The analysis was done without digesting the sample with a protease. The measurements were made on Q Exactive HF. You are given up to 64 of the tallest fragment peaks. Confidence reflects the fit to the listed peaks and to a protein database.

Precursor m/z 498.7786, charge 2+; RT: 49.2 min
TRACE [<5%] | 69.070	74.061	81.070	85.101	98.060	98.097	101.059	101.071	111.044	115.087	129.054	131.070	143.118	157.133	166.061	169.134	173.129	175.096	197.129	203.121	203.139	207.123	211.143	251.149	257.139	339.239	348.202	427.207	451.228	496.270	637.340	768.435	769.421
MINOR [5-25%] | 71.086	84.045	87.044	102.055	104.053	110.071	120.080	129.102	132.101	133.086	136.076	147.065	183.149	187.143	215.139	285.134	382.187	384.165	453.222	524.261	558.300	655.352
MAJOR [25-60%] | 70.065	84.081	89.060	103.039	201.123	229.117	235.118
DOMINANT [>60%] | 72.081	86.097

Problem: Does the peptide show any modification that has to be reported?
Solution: No, none to report.

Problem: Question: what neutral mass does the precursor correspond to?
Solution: By the relation M = (m/z − 1.00728) × 2, M is 995.543 Da.

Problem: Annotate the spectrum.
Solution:
  132.101 y1
  203.139 y2
  558.300 y5
  655.352 y6
  768.435 y7
  229.117 b2
  201.123 a2
  183.149 internal IP-28
  207.123 internal PH-28
  211.143 internal IP
  235.118 internal PH
  257.139 internal HF-28
  285.134 internal HF
  348.202 internal IPH
  382.187 internal PHF
  427.207 internal HFAA
  453.222 internal PHFA
  524.261 internal PHFAA
  70.065 imm. P
  72.081 imm. V
  84.045 imm. E-18
  86.097 imm. L/I
  102.055 imm. E
  110.071 imm. H
  120.080 imm. F

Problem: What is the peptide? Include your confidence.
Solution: VEIPHFAAL
Chance of being right: 98%

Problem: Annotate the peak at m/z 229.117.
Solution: The ion observed at m/z 229.117 is b2. It represents the first 2 residues (VE), charge 1+.

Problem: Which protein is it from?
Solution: Ankyrin-2 (ANK2, Q01484), residues 1079 to 1087.

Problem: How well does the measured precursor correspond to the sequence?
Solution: A theoretical m/z of 498.7793 puts the error at -1.4 ppm.

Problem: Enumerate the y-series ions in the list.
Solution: y1, y2, y5, y6 and y7.